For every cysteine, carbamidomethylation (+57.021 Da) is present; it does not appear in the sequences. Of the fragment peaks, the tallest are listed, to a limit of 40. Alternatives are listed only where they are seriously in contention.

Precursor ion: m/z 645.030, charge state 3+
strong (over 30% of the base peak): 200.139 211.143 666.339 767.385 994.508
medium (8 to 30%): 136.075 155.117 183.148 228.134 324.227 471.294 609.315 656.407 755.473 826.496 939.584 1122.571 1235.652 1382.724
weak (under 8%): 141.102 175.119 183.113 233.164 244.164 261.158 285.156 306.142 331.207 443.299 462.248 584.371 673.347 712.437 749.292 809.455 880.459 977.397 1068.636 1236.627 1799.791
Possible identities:
  NIPLIFLQNITGFMVGR (prob. 99%)
Elemental formula: C90H145N23O22S; Backbone bonds with an ion: 12 of 16; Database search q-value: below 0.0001; Taxon: Mytilus edulis; Observed mass: 1932.068 Da; Residues whose order the peaks leave open: N1-I2, P3-I5, V15-G16
Labelled peaks:
175.119 y1
331.207 y3
462.248 y4
609.315 y5
666.339 y6
767.385 y7
880.459 y8
994.508 y9
1122.571 y10
1235.652 y11
1382.724 y12
228.134 b2
200.139 a2
183.148 internal IP-28
211.143 internal IP
233.164 internal IF-28
261.158 internal IF
306.142 internal TGF
324.227 internal IPL
471.294 internal PLIF
712.437 internal PLIFLQ

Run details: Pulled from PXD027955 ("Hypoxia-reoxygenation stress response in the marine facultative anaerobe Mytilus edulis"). Sample: Mytilus edulis. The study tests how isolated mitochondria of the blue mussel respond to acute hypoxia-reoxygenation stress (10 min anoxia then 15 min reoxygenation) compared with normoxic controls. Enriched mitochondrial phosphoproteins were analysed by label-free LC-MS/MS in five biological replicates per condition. Sample conditions: material: digestive gland mitochondria; extract: phosphoprotein enrichment; treatment: hypoxia-reoxygenation (10 min anoxia, 15 min reoxygenation). The digest was prepared with trypsin. The instrument in this experiment was Q Exactive.